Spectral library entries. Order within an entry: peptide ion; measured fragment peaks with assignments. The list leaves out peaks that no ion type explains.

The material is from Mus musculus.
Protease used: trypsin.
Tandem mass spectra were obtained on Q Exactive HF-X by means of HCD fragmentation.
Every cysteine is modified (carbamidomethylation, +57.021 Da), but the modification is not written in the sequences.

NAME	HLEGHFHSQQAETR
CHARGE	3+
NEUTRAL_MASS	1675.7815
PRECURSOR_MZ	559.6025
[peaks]
1. 110.072(100) "imm(H)"
2. 112.088(3) "imm(R-NH3)"
3. 120.081(7) "imm(F)"
4. 158.092(3) "y1-NH3"
5. 175.119(9) "y1"
6. 223.156(37) "a2"
7. 251.151(42) "b2"
8. 276.167(31) "y2"
9. 285.134(4) "int. HF"
10. 324.131(5) "int. EGH"
11. 362.182(7) "b3-H2O"
12. 380.193(3) "b3"
13. 405.211(4) "y3"
14. 429.703(7) "b7++"
15. 437.216(6) "b4"
16. 469.724(4) "y8-H2O++"
17. 471.200(5) "int. EGHF"
18. 473.218(7) "b8++"
19. 476.248(6) "y4"
20. 478.730(11) "y8++"
21. 537.247(3) "b9++"
22. 552.267(10) "y9++"
23. 553.599(23) "parent-H2O+++"
24. 574.275(8) "b5"
25. 587.283(3) "y5-NH3"
26. 601.275(8) "b10++"
27. 604.307(10) "y5"
28. 620.798(7) "y10++"
29. 636.799(6) "b11++"
30. 649.310(12) "y11++"
31. 701.315(8) "b12++"
32. 704.824(19) "y12-H2O++"
33. 713.828(33) "y12++"
34. 721.337(14) "b6"
35. 732.364(10) "y6"
36. 761.366(4) "y13-H2O++"
37. 770.370(29) "y13++"
38. 819.397(37) "y7"
39. 956.449(15) "y8"
40. 1103.512(7) "y9"
//
Assignment confidence: very high

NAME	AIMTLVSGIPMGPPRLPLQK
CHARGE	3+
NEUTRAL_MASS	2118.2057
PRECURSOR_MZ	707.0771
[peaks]
1. 101.071(13) "imm(Q)"
2. 104.053(32) "imm(M)"
3. 129.103(32) "y1-H2O"
4. 147.113(18) "y1"
5. 157.134(32) "a2"
6. 185.129(27) "b2"
7. 258.145(9) "y2-NH3"
8. 316.168(10) "b3"
9. 399.206(23) "b4-H2O"
10. 503.312(8) "y9++"
11. 512.291(14) "b5-H2O"
12. 617.362(100) "y11++"
13. 702.424(12) "y13++"
14. 745.932(39) "y14++"
15. 795.468(31) "y15++"
16. 852.011(8) "y16++"
17. 948.596(8) "y8"
18. 1005.617(10) "y9"
19. 1233.721(49) "y11"
//
Assignment confidence: very high

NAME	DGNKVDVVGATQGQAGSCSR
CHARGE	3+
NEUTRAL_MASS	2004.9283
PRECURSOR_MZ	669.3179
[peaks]
1. 101.072(17) "imm(Q)"
2. 129.066(5) "int. GA"
3. 145.097(4) "int. AT-CO"
4. 155.082(6) "int. AT-H2O"
5. 173.092(5) "int. AT"
6. 175.119(8) "y1"
7. 186.088(12) "int. QG"
8. 212.103(19) "int. TQ-H2O"
9. 230.114(28) "int. TQ"
10. 262.151(6) "y2"
11. 287.136(4) "int. TQG"
12. 314.146(4) "int. QGQ"
13. 358.174(3) "int. GATQ"
14. 374.165(6) "y7-H2O++"
15. 397.183(3) "b4-H2O"
16. 398.167(7) "b4-NH3"
17. 414.215(4) "b8++"
18. 415.193(11) "b4"
19. 422.183(8) "y3"
20. 442.727(15) "b9++"
21. 466.705(10) "y9-H2O++"
22. 475.708(4) "y9++"
23. 478.248(7) "b10++"
24. 496.253(4) "b5-H2O"
25. 497.240(3) "b5-NH3"
26. 509.215(14) "y4"
27. 514.263(14) "b5"
28. 517.723(3) "y10-NH3++"
29. 519.766(8) "b11-H2O++"
30. 526.231(7) "y10++"
31. 528.774(11) "b11++"
32. 566.235(83) "y5"
33. 581.253(3) "y12-H2O++"
34. 583.791(5) "b12-H2O++"
35. 612.312(6) "b13-H2O++"
36. 612.805(3) "b13-NH3++"
37. 621.317(11) "b13++"
38. 629.288(13) "b6"
39. 637.273(75) "y6"
40. 663.313(7) "parent-H2O+++"
41. 700.359(3) "a7"
42. 710.345(3) "b7-H2O"
43. 711.341(4) "b7-NH3"
44. 720.851(3) "b15++"
45. 728.358(38) "b7"
46. 748.302(4) "y7-NH3"
47. 765.331(26) "y7"
48. 799.432(5) "a8"
49. 805.329(12) "y8-NH3"
50. 809.416(3) "b8-H2O"
51. 822.354(100) "y8"
52. 827.427(31) "b8"
53. 884.449(22) "b9"
54. 933.384(10) "y9-NH3"
55. 950.411(25) "y9"
56. 955.486(23) "b10"
57. 1038.519(6) "b11-H2O"
58. 1051.459(10) "y10"
59. 1056.540(7) "b11"
60. 1179.513(5) "y12"
61. 1184.588(3) "b12"
//
Assignment confidence: very high